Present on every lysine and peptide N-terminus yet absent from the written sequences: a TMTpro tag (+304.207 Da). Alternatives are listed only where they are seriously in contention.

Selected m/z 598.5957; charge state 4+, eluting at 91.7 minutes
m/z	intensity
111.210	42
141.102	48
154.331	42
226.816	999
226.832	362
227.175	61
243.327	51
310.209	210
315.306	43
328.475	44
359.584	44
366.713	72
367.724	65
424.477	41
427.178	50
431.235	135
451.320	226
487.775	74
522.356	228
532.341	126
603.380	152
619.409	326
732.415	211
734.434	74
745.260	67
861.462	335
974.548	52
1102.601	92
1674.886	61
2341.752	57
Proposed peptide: GLGAEELQILESLDPAK
Confidence in the match: 0.99
Close rivals: none in contention
Mods: only the fixed ones
Chemical formula: C94[13C]14H181N21[15N]4O34
Mass error: -0.7 ppm
Intensity explained: 49%
Source protein: tRNA modification GTPase MnmE (mnmE, Q6MGL5)
Organism: Bdellovibrio bacteriovorus
Fragment ions:
111.210	42	?
141.102	48	?
154.331	42	?
226.816	999	?
226.832	362	?
227.175	61	int. IL
243.327	51	?
310.209	210	y3++
315.306	43	?
328.475	44	?
359.584	44	?
366.713	72	?
367.724	65	y4++
424.477	41	?
427.178	50	?
431.235	135	?
451.320	226	y1
487.775	74	?
522.356	228	y2
532.341	126	b3
603.380	152	b4
619.409	326	y3
732.415	211	b5
734.434	74	y4
745.260	67	?
861.462	335	b6
974.548	52	b7
1102.601	92	b8
1674.886	61	?
2341.752	57	?

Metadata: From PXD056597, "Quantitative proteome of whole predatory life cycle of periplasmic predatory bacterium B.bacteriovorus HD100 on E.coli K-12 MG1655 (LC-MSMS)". The sample material stems from Bdellovibrio bacteriovorus HD100. Recorded for this sample: strain: HD100 and K-12 MG1655; material: cell pellet; genotype: wild type; medium: Ca/HEPES buffer. The proteins were cleaved with trypsin. Tandem mass spectra were obtained on Orbitrap Fusion Lumos.